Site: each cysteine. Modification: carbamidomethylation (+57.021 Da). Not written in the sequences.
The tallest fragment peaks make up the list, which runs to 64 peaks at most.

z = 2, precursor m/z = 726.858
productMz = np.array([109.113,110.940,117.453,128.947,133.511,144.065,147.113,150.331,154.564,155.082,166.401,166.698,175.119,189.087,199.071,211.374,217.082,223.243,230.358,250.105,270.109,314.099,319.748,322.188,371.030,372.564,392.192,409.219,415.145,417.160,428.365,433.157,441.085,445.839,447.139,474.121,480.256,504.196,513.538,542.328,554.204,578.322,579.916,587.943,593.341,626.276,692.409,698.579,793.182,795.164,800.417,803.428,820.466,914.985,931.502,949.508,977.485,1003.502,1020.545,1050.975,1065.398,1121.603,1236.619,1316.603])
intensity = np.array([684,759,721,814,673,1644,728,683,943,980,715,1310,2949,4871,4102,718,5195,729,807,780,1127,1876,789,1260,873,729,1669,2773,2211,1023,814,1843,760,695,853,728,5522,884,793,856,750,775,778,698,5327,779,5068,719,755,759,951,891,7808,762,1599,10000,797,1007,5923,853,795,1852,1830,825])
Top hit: DTDTAEQVIASFR
Probability: 99%
Formula: C61H97N17O24; Monoisotopic mass: 1451.6892 Da; From protein: Alpha-actinin-2 (ACTN2, P35609); Protein positions: 824-836
Fragment assignments: 949.508 y8, 820.466 y7, 1020.545 y9, 480.256 y4, 593.341 y5, 217.082 b2, 692.409 y6, 189.087 a2, 199.071 b2-H2O, 175.119 y1, 409.219 y3, 415.145 b4-H2O, 314.099 b3-H2O, 1121.603 y10, 433.157 b4, 1236.619 y11, 392.192 y3-NH3, 931.502 y8-H2O, 322.188 y2, 417.160 int DTAE, 504.196 b5

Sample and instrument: Sampled organism(s): Homo sapiens. Conditions of this sample: clinical group: histologically normal; time: adult; material: heart; extract: basic reversed-phase peptide fractionation; method: basic reversed-phase fractionation, LTQ Orbitrap Velos; fraction: 03. Frag. method: HCD.